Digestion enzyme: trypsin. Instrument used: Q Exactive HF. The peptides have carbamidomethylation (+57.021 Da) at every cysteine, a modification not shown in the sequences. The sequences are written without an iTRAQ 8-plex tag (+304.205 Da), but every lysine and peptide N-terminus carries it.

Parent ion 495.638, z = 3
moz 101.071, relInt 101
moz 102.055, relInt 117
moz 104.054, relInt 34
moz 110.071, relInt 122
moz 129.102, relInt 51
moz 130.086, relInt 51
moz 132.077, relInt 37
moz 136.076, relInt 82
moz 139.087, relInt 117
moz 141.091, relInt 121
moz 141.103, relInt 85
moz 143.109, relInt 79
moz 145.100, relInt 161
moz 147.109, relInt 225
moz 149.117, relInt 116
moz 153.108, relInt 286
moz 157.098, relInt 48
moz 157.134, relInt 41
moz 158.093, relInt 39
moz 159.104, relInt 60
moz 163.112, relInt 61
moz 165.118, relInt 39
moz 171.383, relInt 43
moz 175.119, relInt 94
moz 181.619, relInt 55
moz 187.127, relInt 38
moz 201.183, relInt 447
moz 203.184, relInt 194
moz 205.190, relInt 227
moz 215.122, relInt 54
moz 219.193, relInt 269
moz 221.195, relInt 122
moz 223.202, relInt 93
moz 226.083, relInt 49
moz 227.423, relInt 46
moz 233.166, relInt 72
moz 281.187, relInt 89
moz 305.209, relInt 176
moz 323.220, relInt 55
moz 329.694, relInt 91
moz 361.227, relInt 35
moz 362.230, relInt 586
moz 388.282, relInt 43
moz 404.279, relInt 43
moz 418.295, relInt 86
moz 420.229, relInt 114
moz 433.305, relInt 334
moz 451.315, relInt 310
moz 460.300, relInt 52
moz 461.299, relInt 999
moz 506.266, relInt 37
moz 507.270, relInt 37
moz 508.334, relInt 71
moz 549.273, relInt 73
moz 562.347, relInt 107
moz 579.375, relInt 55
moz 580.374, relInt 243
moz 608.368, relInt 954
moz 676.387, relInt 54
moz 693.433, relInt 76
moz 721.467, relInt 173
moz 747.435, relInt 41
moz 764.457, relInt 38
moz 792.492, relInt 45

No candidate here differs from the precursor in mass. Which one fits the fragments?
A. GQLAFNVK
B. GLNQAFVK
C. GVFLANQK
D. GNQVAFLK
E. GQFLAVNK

Chosen: C (GVFLANQK). Totals of matched b and y ions: 3 for A, 3 for B, 10 for C, 3 for D and 3 for E.

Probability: 99%
Fragment ions: 101.07 [imm. Q] | 305.21 [whole tag] | 362.23 [b(1)] | 433.31 [a(2)] | 451.32 [y(1)] | 461.30 [b(2)] | 562.35 [y(7)++] | 579.38 [y(2)] | 580.37 [a(3)] | 608.37 [b(3)] | 676.39 [y(3)-NH3] | 693.43 [y(3)] | 721.47 [b(4)] | 747.44 [y(4)-NH3] | 764.46 [y(4)] | 792.49 [b(5)]